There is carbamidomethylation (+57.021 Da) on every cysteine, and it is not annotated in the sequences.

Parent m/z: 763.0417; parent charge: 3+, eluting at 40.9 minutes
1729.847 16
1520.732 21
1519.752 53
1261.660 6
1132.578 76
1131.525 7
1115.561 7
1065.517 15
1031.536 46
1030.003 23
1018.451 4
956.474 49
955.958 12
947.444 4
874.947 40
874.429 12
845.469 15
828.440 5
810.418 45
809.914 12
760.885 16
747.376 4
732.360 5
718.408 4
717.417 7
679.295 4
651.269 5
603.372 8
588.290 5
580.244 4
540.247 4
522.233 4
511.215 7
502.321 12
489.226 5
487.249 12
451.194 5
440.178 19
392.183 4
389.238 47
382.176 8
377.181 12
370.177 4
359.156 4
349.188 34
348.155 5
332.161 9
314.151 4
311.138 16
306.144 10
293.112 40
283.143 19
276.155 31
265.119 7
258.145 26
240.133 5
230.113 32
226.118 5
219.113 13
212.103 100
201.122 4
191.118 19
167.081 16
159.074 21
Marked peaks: b3-H2O at 212.103; y10 at 1132.578; y14 at 1519.752; y3 at 389.238; y9 at 1031.536; int(YE) at 293.112; a4 at 349.188; b3 at 230.113; y2 at 276.155; y2-H2O at 258.145; b2 at 159.074; int(FY-CO) at 283.143; int(FYE) at 440.178; int(AF-CO) at 191.118; y16-H2O at 1729.847; int(FY) at 311.138; y7 at 845.469; int(AF) at 219.113; b4 at 377.181; y16++ at 874.429; y4 at 502.321; y17++ at 955.958; y15++ at 809.914; int(SAF) at 306.144; int(AFY) at 382.176; y5 at 603.372; int(YE-CO) at 265.119; y6 at 717.417; y10-NH3 at 1115.561; int(AFYE) at 511.215; y7-NH3 at 828.440; b6-H2O at 651.269; b5 at 540.247; int(VGSD) at 359.156; b5-H2O at 522.233; int(YEV) at 392.183; y17-NH3++ at 947.444
Putative peptide: ASAFYEVGSDKTGEQNTIIEK (very high, 99%)
Modifications: none; Chemical formula: C99H155N25O37; Error: +0.7 ppm; Share of listed intensity explained: 70%; Bond coverage: 14 of 20; Protein: Rab-GAP TBC domain-containing protein (SMACR_00074, A0A8S8ZDZ9); Protein positions: 219-239; Taxon: Sordaria macrospora; Neutral mass: 2286.103 Da; Order not fixed by the main ion series: A1-S2, G8-K11, G13-E14, E20-K21

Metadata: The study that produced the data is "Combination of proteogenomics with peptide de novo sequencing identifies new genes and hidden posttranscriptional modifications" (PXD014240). This one is from Sordaria macrospora. The sample: strain: R19027 (wild type); genotype: wild type; genome: PRJNA391581; material: mycelium; time: 7 days; medium: BMM liquid medium; method: trypsin digestion, pH 8. For digestion, trypsin was used.